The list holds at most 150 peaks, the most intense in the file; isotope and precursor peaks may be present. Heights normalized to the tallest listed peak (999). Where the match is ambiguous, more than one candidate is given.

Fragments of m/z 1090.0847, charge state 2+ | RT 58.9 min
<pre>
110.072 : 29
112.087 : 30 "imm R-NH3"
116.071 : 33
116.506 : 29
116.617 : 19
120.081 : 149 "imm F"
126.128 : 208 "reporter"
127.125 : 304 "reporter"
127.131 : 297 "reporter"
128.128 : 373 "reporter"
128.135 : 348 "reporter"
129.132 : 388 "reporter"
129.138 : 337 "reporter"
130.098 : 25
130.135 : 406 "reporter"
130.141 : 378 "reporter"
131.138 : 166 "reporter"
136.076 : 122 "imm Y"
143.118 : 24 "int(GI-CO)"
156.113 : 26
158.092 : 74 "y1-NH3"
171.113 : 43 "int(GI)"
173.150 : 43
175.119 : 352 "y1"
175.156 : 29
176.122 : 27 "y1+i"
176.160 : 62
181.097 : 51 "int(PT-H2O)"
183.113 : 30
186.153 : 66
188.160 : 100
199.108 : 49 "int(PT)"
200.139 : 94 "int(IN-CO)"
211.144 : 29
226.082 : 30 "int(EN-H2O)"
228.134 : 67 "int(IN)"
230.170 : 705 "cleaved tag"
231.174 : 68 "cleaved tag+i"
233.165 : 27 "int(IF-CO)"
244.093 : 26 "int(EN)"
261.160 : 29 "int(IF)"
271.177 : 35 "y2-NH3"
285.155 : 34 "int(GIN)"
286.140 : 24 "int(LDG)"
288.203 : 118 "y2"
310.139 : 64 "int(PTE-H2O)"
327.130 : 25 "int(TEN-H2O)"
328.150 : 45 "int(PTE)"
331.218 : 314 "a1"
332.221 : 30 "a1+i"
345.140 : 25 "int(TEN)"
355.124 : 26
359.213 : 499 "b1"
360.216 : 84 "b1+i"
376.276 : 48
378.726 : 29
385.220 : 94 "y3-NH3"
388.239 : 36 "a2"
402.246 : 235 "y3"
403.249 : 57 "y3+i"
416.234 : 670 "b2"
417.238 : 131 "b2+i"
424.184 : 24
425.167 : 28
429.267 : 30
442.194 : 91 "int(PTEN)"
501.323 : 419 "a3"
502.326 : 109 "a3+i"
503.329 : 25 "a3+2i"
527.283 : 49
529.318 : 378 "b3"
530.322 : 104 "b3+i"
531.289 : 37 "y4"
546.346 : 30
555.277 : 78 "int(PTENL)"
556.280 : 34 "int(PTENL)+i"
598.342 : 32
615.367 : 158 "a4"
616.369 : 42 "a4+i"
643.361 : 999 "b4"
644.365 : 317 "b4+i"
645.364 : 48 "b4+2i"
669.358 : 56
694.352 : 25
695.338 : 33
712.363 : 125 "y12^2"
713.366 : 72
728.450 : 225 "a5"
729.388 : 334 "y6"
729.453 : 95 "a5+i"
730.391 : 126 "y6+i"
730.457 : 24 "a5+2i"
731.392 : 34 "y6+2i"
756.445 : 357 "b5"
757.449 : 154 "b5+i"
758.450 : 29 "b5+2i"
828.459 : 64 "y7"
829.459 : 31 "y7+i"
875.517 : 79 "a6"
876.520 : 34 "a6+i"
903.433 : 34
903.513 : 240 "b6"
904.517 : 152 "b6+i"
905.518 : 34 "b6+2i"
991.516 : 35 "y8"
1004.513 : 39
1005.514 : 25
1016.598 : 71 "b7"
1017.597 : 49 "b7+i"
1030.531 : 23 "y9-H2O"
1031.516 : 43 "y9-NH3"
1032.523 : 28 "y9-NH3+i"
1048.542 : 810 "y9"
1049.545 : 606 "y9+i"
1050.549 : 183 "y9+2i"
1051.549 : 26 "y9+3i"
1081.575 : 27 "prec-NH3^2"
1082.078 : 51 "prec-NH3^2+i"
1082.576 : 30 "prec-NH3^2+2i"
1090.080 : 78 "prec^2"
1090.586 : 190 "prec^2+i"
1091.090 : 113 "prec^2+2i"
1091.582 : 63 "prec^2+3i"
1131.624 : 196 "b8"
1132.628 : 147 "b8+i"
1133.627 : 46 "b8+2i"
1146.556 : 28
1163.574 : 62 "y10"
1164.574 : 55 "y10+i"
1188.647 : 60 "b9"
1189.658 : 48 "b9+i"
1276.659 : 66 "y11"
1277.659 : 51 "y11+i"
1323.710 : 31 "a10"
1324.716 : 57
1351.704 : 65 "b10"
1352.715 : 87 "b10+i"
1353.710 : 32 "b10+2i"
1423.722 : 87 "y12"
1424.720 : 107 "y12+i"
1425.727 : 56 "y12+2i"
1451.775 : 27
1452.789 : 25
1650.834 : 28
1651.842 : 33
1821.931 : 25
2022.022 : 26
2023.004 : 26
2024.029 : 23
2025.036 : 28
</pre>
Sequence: (tmt)-EGINIFLDGYVPTENLR - 99%
Mods: a TMT 6/10/11-plex tag on the N-terminus
Chemical formula: C96[13C]4H156N23[15N]O30
Calculated mass: 2178.1524 Da
Error: +1.1 ppm
Intensity explained: 92%
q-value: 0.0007
Source protein: ATP-binding cassette sub-family E member 1 (Abce1, P61222)
Neutral mass: 2178.155 Da

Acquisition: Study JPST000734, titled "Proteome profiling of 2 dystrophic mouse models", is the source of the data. Sample source (organism): Mus musculus. Experimental condition: strain: C57BL/6 background; material: tibialis anterior muscle; health: mixed: healthy and Duchenne muscular dystrophy models; time: 16 weeks of age; multiplexed genotypes: wild type, mdx, mdx52 (3 mice each); fraction: IEF fraction 20. Protein cleavage by trypsin. Mass spectrometer: Q Exactive. Fragmentation method: HCD.